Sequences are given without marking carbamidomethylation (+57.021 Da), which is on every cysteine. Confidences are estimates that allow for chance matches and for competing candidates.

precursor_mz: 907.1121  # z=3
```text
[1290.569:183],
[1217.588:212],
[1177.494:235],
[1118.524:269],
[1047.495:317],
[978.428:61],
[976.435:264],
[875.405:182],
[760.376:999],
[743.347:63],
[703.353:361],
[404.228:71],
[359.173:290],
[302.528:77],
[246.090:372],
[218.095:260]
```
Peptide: NMITGAAQM(ox)DGAILVVAATDGPMAQTR
Confidence: good, 90%
Close rivals: none found
Molecular formula: C112H191N33O39S3
Intensity explained: 97%
Bonds covered: 12 of 26
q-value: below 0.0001
Stretches of unproven order: N1-M2, T4-A12, L14-V15, P22-A24, Q25-R27
Interpreted peaks: a2 (218.095); b2 (246.090); b3 (359.173); y3 (404.228); y6 (703.353); y7-17 (743.347); y7 (760.376); y8 (875.405); y9 (976.435); y10 (1047.495); y11 (1118.524); b12 (1177.494); y12 (1217.588); b13 (1290.569)

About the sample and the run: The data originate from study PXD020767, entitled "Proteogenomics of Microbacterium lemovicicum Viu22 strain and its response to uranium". Derived from Microbacterium sp. LEw-1055. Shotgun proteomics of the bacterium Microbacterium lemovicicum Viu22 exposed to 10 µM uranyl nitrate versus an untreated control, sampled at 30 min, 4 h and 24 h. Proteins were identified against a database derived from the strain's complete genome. Conditions of this sample: strain: Viu22. Enzyme: trypsin. These spectra were measured on Q Exactive HF.